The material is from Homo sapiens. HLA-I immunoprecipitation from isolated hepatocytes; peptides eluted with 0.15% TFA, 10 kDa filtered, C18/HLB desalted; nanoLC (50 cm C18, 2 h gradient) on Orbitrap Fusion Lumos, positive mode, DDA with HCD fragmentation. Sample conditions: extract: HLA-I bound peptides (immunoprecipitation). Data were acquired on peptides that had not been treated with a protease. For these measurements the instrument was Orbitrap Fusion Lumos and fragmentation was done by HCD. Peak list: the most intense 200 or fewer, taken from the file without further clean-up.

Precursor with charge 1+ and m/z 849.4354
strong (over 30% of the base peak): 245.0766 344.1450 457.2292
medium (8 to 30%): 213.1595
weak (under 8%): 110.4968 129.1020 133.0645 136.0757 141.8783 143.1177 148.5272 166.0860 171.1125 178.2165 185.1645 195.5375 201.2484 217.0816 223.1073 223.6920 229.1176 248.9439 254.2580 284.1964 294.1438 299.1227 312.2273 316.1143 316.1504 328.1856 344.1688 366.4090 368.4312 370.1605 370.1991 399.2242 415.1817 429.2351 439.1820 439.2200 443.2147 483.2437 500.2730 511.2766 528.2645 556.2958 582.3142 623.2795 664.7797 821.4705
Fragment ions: y1 = 166.0860 | y2 = 223.1073 | y3 = 294.1438 | b2 = 245.0766 | b3 = 344.1450 | b4 = 457.2292 | b5 = 556.2958 | b4-H2O = 439.2200 | a2 = 217.0816 | a3 = 316.1504 | a4 = 429.2351 | internal-VA-CO = 143.1177 | internal-VA = 171.1125 | internal-VL-CO = 185.1645 | internal-VL = 213.1595 | internal-EV = 229.1176 | internal-LVA = 284.1964 | internal-VLV = 312.2273
Best candidate: DEVLVAGF
How sure: confident, 99%
Mods: none | Elemental formula: C39H60N8O13 | Monoisotopic mass: 848.4280 Da | Intensity explained: 76% | Bond coverage: 6 of 7 | Protein match: Small ribosomal subunit protein uS12 (RPS23, P62266) | Position in protein: 98-105 | Species: Homo sapiens | Stretches of unproven order: D1-E2